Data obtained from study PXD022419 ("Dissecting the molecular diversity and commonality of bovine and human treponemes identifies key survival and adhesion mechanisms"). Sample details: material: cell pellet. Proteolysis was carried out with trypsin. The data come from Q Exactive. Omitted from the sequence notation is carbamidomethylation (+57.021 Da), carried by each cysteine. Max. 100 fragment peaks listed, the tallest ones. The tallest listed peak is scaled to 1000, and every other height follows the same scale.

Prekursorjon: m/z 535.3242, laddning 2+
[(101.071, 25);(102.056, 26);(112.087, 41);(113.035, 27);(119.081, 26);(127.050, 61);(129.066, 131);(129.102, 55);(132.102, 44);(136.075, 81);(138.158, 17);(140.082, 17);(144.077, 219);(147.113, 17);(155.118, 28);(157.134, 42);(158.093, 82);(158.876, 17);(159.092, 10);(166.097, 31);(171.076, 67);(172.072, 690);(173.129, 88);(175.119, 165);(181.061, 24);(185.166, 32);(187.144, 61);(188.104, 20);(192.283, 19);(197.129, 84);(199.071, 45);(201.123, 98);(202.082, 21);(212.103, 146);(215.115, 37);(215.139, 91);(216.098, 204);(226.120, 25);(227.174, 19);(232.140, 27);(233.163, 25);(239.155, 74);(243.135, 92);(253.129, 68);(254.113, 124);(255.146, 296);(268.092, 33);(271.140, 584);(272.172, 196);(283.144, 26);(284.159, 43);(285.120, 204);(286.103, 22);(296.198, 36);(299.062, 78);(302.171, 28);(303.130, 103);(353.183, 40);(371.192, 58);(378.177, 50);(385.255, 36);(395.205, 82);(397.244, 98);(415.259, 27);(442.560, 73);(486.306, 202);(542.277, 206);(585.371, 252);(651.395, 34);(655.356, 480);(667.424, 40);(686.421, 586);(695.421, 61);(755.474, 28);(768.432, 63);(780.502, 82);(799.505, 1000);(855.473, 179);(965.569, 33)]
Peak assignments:
y_7	799.505
b_2	172.072
y_6	686.421
b_3	271.140
y_2-NH3	255.146
y_5	585.371
a_2	144.077
y_4	486.306
y_2	272.172
y_1	175.119
b_3-NH3	254.113
internal TV	201.123
internal LT	215.139
internal TV-CO	173.129
internal LT-H2O	197.129
y_1-NH3	158.093
b_3-H2O	253.129
internal LT-CO	187.144
internal TVT-H2O	284.159
imm(R-NH3)	112.087
y_3	385.255
internal TVT	302.171
internal LTVT	415.259
Sequence: NGVLTVTIPR
Conf.: near certain
Theoretical neutral mass: 1068.6291 Da | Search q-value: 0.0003 | Precursor neutral mass: 1068.634 Da